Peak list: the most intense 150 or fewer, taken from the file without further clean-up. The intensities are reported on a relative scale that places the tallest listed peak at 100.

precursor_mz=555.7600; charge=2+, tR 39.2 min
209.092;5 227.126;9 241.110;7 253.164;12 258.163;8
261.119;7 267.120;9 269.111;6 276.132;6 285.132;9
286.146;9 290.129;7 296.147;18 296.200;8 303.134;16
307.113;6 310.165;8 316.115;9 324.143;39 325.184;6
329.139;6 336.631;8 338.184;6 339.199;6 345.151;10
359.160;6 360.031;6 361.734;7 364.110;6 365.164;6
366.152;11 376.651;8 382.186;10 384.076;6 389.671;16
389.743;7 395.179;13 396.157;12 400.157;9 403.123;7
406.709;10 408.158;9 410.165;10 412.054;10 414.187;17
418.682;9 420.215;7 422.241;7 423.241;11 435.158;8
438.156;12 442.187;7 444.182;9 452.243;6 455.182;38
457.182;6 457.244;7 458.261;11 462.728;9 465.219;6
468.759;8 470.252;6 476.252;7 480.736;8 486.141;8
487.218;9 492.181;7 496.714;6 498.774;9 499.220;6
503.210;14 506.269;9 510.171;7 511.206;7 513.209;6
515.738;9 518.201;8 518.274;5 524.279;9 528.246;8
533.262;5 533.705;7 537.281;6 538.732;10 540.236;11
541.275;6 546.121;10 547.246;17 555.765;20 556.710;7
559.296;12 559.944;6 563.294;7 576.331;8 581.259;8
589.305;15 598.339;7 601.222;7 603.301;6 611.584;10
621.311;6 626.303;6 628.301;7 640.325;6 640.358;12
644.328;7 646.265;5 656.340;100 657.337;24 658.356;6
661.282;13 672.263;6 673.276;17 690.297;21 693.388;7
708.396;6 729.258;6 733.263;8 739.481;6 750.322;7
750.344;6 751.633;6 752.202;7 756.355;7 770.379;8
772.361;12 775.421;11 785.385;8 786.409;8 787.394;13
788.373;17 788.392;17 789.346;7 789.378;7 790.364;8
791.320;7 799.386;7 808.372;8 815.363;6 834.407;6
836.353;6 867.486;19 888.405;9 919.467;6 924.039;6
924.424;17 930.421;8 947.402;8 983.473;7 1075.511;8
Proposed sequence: WHMPHFQK, probability 0.99
Bonds covered: 6 of 7; Observed mass: 1109.505 Da
Peak assignments:
ion	m/z
y5	656.340
b2	324.143
b3	455.182
y5 iso1	657.337
p(2+)	555.765
a2	296.147
p-17(2+)	547.246
y6	787.394
y4	559.296
internal PHF	382.186
b5(2+)	345.151
b6(2+)	418.682
y7(2+)	462.728
a6	808.372
y6-17	770.379
b7-17	947.402
y3	422.241
b6	836.353

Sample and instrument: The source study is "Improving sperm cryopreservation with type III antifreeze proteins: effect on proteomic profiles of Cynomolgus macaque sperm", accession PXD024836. Sample details: organism: Macaca fascicularis; material: sperm. Enzyme used for proteolysis: trypsin. The instrument was timsTOF Pro.